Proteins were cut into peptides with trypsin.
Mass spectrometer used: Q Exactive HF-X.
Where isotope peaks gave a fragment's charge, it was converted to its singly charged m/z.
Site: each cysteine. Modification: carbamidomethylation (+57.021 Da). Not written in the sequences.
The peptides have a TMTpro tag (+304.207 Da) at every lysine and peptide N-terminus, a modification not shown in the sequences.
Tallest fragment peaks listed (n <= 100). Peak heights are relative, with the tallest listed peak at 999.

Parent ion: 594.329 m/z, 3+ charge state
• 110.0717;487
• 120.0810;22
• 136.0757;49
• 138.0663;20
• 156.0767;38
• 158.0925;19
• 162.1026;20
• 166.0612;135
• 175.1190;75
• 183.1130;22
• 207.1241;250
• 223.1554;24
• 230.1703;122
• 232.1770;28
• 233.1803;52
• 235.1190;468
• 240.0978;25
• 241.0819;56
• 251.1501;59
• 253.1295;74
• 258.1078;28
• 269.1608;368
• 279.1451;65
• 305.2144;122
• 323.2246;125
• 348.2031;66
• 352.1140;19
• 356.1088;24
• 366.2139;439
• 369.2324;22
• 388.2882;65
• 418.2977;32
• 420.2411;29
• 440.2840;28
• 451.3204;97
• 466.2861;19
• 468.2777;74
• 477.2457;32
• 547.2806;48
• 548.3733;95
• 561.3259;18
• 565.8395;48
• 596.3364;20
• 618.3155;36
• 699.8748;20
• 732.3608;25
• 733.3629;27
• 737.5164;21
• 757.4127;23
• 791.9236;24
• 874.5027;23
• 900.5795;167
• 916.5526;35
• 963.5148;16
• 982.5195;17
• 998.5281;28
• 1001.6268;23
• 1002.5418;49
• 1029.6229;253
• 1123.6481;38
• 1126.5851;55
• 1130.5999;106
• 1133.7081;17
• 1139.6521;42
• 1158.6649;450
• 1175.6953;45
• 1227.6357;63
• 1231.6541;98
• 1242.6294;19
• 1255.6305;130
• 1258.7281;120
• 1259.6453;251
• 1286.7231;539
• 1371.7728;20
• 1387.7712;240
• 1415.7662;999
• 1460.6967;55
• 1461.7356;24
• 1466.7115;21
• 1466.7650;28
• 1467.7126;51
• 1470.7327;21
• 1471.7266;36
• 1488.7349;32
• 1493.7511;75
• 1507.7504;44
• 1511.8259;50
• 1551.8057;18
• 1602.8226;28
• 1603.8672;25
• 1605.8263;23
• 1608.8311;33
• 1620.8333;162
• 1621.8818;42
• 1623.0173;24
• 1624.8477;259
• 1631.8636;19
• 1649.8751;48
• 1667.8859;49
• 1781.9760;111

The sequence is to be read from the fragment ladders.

With a charge of 3+, the precursor at m/z 594.329 amounts to 1779.965 Da as a neutral molecule.

The b ladder begins at 1.007 (a proton) and is read from the N-terminus:
b1 468.2777: +467.2704 = Y with the terminal +304.21
b2 900.5795: +432.3018 = K(+304.21)
b3 1029.6229: +129.0434 = E
b4 1158.6649: +129.0420 = E
b5 1286.7231: +128.0582 = Q
b6 1415.7662: +129.0431 = E
b8 1649.8751: +234.1089 = a mass that would fit A + Y, or F + S, or H + P
(MH+ - H2O) less the final b ion: 113.09 = L/I

So far the sequence reads YKEEQE[234.1089 Da]L, with masses in place of the unread parts. Mass does not tell L from I, so L stands for either.

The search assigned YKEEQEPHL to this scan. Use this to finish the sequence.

234.1089 = PH (calculated 234.112)
Its calculated mass is 1779.965 Da, and the precursor gives 1779.965.

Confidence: 0.99
Labelled peaks:
m/z 1415.7662: b6
m/z 1286.7231: b5
m/z 110.0717: H immonium
m/z 235.1190: int(PH)
m/z 1158.6649: b4
m/z 366.2139: y3
m/z 269.1608: y2
m/z 1029.6229: b3
m/z 207.1241: int(PH-CO)
m/z 1387.7712: a6
m/z 900.5795: b2
m/z 305.2144: tag ion
m/z 1258.7281: a5
m/z 468.2777: b1
m/z 348.2031: y3-H2O
m/z 251.1501: y2-H2O
m/z 136.0757: Y immonium
m/z 1649.8751: b8
m/z 1621.8818: a8
m/z 477.2457: y4-H2O
m/z 258.1078: int(EQ)
m/z 440.2840: a1
m/z 240.0978: int(EQ-H2O)
m/z 1001.6268: a3
m/z 699.8748: b6-NH3^2+
m/z 1631.8636: b8-H2O